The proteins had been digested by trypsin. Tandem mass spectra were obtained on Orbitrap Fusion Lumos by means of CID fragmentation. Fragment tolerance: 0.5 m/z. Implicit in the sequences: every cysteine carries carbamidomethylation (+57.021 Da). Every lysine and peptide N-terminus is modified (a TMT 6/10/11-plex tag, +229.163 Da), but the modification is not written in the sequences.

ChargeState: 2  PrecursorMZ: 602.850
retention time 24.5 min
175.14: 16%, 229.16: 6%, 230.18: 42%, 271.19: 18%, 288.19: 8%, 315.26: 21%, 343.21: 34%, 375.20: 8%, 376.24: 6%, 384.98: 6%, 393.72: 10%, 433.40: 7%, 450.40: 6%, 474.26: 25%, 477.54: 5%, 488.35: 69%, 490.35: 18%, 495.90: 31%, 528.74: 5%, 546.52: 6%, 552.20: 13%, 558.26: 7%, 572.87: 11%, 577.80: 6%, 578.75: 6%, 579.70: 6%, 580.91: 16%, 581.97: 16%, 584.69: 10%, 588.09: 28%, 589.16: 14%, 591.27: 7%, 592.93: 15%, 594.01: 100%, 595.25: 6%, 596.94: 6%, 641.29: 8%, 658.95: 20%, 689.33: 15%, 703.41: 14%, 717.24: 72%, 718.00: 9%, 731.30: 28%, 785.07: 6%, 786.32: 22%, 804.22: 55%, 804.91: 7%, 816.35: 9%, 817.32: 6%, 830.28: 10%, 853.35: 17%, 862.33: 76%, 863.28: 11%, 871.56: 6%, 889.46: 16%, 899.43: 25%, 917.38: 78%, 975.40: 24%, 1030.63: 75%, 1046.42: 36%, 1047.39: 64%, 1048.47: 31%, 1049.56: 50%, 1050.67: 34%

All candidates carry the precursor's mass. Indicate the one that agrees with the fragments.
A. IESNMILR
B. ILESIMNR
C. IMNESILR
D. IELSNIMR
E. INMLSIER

Answer: C
Count of matched b and y ions: 7 for A, 6 for B, 12 for C, 6 for D and 6 for E.

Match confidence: 99%
Fragment assignments: y1 175.14; y2 288.19; a1 315.26; b1 343.21; b2 474.26; y4 488.35; b3 588.09; b3 isotope 589.16; p-18^2+ 594.01; a4 689.33; b4 717.24; y6 731.30; b5-18 786.32; b5 804.22; y7 862.33; y7 isotope 863.28; b6-18 899.43; b6 917.38; b7 1030.63